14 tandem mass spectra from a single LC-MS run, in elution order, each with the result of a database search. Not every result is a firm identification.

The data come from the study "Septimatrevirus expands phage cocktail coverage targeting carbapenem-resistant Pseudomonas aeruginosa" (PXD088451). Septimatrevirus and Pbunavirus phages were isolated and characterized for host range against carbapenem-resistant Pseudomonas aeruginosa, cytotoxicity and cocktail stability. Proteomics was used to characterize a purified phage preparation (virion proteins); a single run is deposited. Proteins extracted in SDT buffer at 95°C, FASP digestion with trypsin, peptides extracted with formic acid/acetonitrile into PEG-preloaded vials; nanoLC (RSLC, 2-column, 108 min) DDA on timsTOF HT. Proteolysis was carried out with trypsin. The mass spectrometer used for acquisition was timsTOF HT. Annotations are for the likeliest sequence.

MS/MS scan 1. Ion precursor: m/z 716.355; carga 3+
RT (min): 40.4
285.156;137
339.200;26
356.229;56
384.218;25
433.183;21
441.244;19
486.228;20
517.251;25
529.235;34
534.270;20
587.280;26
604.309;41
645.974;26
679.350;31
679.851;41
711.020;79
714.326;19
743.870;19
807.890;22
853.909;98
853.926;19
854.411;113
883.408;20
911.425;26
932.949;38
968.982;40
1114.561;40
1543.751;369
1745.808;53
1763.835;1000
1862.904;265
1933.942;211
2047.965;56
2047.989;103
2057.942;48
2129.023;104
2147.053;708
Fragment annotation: nothing assigned
Matches: none found

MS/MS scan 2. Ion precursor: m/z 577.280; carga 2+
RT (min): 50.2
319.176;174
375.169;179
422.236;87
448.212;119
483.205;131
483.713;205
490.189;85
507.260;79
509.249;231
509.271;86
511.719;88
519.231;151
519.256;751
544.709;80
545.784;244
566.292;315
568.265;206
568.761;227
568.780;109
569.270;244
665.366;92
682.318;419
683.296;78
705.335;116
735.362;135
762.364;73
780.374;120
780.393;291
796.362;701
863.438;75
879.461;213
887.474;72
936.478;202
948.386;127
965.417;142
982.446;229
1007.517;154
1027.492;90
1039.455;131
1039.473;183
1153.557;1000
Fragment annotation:
* 319.176 = y3
* 448.212 = y4
* 519.256 = y5
* 682.318 = y6
* 796.362 = y7
* 982.446 = y8
* 1039.455 = y9
* 705.335 = b6
* 965.417 = y8-NH3
* 483.205 = y8-NH3++
* 511.719 = y9-NH3++
* 568.265 = prec-NH3++
* 568.761 = prec-NH3++ iso1
Matches: {"LGWNYAEGSR as its M+1 isotope": "very strong, 99%"}
PTMs: none
Backbone bonds with an ion: 7 of 9

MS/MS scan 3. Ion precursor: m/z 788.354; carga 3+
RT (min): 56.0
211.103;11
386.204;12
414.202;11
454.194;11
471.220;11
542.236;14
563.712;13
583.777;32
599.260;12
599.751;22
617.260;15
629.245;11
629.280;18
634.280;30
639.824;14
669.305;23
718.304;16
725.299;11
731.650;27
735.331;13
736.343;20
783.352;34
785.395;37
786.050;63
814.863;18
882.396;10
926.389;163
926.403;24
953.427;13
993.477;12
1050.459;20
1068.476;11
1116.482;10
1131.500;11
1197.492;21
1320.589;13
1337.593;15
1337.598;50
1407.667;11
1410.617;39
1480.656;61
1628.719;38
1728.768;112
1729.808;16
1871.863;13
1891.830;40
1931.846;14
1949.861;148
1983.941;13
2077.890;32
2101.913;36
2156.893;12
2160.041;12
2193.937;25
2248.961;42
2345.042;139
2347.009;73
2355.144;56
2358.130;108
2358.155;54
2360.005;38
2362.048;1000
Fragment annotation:
* 629.245 = y5
* 926.389 = y8
* 1197.492 = y11
* 599.260 = y11++
* 1410.617 = y13
* 1628.719 = y15
* 814.863 = y15++
* 1949.861 = y18
* 731.650 = y20+++
* 414.202 = b4
* 471.220 = b5
* 634.280 = b6
* 735.331 = b7
* 882.396 = b8
* 953.427 = b9
* 1871.863 = b18
* 2101.913 = b20
* 1931.846 = y18-H2O
* 1116.482 = y21-H2O++
* 454.194 = b5-NH3
* 617.260 = b6-NH3
* 718.304 = b7-NH3
* 1050.459 = b10-NH3
* 1320.589 = b13-H2O
* 386.204 = a4
Matches: {"LGNEGYTFANVN[Deamidated]GVPEAHDDDK": "weak, 60%", "something else": "weak, 40%"}

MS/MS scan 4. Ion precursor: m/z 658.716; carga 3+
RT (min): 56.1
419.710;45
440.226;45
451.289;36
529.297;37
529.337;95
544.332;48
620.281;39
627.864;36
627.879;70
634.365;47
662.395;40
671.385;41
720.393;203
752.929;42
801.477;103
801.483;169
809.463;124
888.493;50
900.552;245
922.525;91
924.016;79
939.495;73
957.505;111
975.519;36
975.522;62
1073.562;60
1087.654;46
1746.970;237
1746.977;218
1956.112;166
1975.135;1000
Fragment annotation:
* 529.337 = y5
* 801.483 = y7
* 900.552 = y8
* 627.879 = y12++
* 671.385 = y13++
* 752.929 = y14++
* 809.463 = y15++
* 1746.970 = y16
* 720.393 = b6
* 888.493 = b8
* 975.519 = b9
* 662.395 = y13-H2O++
* 957.505 = b9-H2O
Matches: {"KVEIYSPASVVSK[Carbamidomethyl]PLATK": "moderate, 75%", "something else": "very weak, 25%"}

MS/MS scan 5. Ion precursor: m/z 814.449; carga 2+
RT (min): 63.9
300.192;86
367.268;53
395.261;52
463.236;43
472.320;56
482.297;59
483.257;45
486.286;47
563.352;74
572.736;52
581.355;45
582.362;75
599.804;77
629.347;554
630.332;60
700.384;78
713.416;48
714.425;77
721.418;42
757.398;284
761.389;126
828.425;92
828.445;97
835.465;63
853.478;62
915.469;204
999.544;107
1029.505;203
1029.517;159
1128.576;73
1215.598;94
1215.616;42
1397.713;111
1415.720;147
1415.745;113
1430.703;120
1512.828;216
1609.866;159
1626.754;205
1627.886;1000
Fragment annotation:
* 629.347 = y5
* 700.384 = y6
* 757.398 = y7
* 828.445 = y8
* 915.469 = y9
* 1029.517 = y10
* 1128.576 = y11
* 1215.616 = y12
* 1415.720 = y14
* 300.192 = b3
* 713.416 = b7
* 999.544 = b11
* 1512.828 = b15
* 599.804 = y12-NH3++
* 1397.713 = y14-H2O
* 395.261 = b4-H2O
* 482.297 = b5-H2O
* 581.355 = b6-H2O
* 853.478 = b9-H2O
* 1627.886 = prec
Matches: {"LVSLSVNSAGAPRPYP": "very strong, 99%"}
PTMs: none
Backbone bonds with an ion: 11 of 15
Cleavage: one end was not made by the enzyme

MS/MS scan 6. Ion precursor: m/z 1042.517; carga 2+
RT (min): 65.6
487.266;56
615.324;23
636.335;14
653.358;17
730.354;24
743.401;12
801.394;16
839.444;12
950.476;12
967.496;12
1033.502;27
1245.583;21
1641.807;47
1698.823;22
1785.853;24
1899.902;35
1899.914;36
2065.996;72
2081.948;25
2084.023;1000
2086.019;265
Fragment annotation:
* 487.266 = y4
* 615.324 = y5
* 730.354 = y6
* 801.394 = y7
* 1245.583 = y11
* 1641.807 = y14
* 1698.823 = y15
* 1785.853 = y16
* 1899.902 = y17
* 653.358 = b7
* 839.444 = b8
* 967.496 = b9
* 636.335 = b7-NH3
* 950.476 = b9-NH3
* 1033.502 = prec-H2O++
* 2084.023 = prec
Matches: {"IANSGPLWQNTTADQPGWK": "very strong, 99%"}
PTMs: none
Backbone bonds with an ion: 11 of 18
Protein match: Tail fiber protein (A0A6M4B7C7)
Cleavage: one end was not made by the enzyme

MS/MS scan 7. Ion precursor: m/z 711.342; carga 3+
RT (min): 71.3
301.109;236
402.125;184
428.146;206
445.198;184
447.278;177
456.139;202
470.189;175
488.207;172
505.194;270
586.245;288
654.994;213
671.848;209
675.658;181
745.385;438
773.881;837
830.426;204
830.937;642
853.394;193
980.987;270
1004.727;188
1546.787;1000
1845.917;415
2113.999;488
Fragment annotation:
* 671.848 = y13++
* 745.385 = y14++
* 1546.787 = y15
* 773.881 = y15++
* 830.426 = y16++
* 1845.917 = y18
* 402.125 = b4
* 586.245 = b6
* 456.139 = b5-NH3
Matches: {"GDNDALGFAN[Deamidated]SAANPLVHYGK": "weak, 45%", "GDNDALGFANSAAN[Deamidated]PLVHYGK": "very weak, 35%", "something else": "very weak, 20%"}

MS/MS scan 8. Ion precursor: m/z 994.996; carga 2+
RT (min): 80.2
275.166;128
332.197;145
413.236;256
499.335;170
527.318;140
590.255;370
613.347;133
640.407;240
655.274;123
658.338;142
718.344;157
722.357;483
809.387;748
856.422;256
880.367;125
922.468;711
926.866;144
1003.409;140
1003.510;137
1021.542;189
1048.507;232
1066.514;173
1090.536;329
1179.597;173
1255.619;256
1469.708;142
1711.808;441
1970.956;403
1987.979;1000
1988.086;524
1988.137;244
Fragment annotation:
* 722.357 = y7
* 809.387 = y8
* 922.468 = y9
* 1021.542 = y10
* 1469.708 = y14
* 1711.808 = y16
* 856.422 = y16++
* 1066.514 = b9
* 1179.597 = b10
* 1003.510 = y10-H2O
* 1048.507 = b9-H2O
* 1987.979 = prec
Matches: {"LYLESEMTVLSATGMSQK as its M+1 isotope": "strong, 90%"}
PTMs: none
Backbone bonds with an ion: 6 of 17

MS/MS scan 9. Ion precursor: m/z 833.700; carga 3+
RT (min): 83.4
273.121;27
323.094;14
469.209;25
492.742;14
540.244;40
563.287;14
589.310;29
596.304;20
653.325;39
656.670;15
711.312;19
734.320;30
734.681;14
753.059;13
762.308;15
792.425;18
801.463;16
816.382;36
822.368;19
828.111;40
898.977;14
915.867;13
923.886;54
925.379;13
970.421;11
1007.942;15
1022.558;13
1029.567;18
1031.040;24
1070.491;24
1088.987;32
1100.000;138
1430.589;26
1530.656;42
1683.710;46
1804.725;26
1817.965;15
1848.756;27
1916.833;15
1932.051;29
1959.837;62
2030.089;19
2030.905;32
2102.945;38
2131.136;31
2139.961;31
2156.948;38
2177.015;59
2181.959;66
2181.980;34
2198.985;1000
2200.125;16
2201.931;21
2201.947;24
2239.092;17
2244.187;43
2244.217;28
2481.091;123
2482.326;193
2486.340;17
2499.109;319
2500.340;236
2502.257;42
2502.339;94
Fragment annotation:
* 563.287 = y5
* 1070.491 = y9
* 1683.710 = y14
* 923.886 = y15++
* 1959.837 = y16
* 2030.905 = y17
* 2198.985 = y19
* 1100.000 = y19++
* 469.209 = b6
* 540.244 = b7
* 653.325 = b8
* 816.382 = b9
* 1530.656 = b15
* 2181.959 = y19-NH3
Matches: {"GGGEPAAIYFDNSQTGWYLGMDK with a sodium ion in place of a proton (+21.982 Da) (unlocalised)": "weak, 40%", "something else": "weak, 60%"}

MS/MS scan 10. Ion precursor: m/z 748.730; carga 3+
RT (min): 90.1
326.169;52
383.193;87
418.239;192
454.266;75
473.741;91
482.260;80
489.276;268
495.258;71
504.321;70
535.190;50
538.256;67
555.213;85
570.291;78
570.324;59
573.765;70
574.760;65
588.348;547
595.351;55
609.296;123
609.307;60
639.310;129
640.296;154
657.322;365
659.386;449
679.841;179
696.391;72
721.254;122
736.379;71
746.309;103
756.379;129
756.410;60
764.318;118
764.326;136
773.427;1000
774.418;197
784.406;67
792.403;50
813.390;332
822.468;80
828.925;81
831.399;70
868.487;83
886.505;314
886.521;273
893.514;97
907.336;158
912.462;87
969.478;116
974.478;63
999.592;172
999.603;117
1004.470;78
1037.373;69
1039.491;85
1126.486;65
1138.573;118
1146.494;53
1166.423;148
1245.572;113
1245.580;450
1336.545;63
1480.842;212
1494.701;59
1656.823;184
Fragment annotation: nothing assigned
Matches: unidentified

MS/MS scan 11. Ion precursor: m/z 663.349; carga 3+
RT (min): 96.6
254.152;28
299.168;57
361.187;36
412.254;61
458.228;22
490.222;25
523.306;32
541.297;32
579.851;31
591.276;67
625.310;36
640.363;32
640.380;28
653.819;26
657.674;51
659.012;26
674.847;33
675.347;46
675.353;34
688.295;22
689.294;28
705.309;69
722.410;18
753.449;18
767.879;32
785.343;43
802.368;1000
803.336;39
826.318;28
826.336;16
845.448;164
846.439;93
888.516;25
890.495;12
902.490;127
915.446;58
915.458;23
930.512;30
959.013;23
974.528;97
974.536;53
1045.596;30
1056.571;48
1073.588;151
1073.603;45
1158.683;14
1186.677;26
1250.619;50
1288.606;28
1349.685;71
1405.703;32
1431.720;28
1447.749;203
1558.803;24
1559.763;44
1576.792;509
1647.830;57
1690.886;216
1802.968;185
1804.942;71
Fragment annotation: nothing assigned
Matches: none found

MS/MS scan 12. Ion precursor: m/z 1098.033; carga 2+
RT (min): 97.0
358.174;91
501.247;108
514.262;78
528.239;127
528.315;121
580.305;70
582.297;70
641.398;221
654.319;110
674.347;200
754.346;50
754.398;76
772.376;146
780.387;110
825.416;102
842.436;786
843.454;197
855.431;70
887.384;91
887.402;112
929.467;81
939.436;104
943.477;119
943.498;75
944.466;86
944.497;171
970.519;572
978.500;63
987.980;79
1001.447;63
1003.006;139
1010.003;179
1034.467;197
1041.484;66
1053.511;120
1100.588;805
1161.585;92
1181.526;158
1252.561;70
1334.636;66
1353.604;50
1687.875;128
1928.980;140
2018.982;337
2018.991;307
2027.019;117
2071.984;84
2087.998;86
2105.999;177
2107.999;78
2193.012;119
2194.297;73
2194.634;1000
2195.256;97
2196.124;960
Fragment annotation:
* 674.347 = y7
* 842.436 = y9
* 943.477 = y10
* 1161.585 = y12
* 528.239 = b5
* 772.376 = b7
* 887.384 = b8
* 1034.467 = b9
* 1181.526 = b10
* 1252.561 = b11
* 1353.604 = b12
* 2105.999 = b20
* 825.416 = y9-NH3
* 754.346 = b7-H2O
* 2087.998 = b20-H2O
* 358.174 = int. QTQ
Matches: {"VNAQDMLDFFATPAAGQTQVA": "strong, 90%"}
PTMs: none
Backbone bonds with an ion: 9 of 20
Cleavage: one end was not made by the enzyme

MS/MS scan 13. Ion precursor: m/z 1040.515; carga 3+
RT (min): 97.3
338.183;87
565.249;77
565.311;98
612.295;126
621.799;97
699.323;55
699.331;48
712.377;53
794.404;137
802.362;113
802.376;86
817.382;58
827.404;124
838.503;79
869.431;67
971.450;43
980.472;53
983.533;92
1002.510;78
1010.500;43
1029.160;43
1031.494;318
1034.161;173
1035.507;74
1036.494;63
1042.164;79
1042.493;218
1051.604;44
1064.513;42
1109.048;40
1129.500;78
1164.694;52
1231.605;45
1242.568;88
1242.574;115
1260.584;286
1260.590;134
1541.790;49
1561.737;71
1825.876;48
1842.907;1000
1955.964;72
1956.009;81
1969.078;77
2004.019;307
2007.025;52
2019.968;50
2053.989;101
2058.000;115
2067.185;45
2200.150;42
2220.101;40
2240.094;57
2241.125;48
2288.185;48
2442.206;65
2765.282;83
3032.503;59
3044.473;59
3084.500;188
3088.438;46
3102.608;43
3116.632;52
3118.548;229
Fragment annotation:
* 338.183 = y2
* 565.311 = y4
* 712.377 = y5
* 827.404 = y6
* 1031.494 = y8
* 1231.605 = y10
* 1561.737 = y13
* 1842.907 = y16
* 1955.964 = y17
* 2220.101 = y19
* 1825.876 = y16-NH3
* 612.295 = int. PLASDQ
Matches: {"QYYLNTNYTIPLASDQSLGFDFNIYR as its M+3 isotope": "moderate, 75%", "something else": "very weak, 25%"}

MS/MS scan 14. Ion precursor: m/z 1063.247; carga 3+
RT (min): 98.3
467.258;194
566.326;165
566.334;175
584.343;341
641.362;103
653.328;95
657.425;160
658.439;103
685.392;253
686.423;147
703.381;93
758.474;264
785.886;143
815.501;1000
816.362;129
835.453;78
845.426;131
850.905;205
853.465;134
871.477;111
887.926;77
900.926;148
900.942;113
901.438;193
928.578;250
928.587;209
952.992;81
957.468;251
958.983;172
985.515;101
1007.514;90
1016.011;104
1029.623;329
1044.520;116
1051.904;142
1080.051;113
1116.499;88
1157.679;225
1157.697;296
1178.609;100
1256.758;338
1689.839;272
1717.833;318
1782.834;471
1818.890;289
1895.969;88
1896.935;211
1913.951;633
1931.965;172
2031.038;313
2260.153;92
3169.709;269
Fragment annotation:
* 657.425 = y7
* 758.474 = y8
* 815.501 = y9
* 928.578 = y10
* 1029.623 = y11
* 1157.697 = y13
* 1256.758 = y14
* 584.343 = b6
* 685.392 = b7
* 871.477 = b8
* 985.515 = b9
* 1717.833 = b15
* 1818.890 = b16
* 1931.965 = b17
* 2031.038 = b18
* 2260.153 = b21
* 467.258 = b5-H2O
* 566.326 = b6-H2O
* 853.465 = b8-H2O
* 1913.951 = b17-H2O
* 1689.839 = a15
Matches: {"LAQATVTWNQNTNQFTLVGATIGTGVLAVAK": "strong, 90%"}
PTMs: none
Backbone bonds with an ion: 13 of 30
Protein match: Uncharacterized protein (A0A6M4B9K2)
Cleavage: one end was not made by the enzyme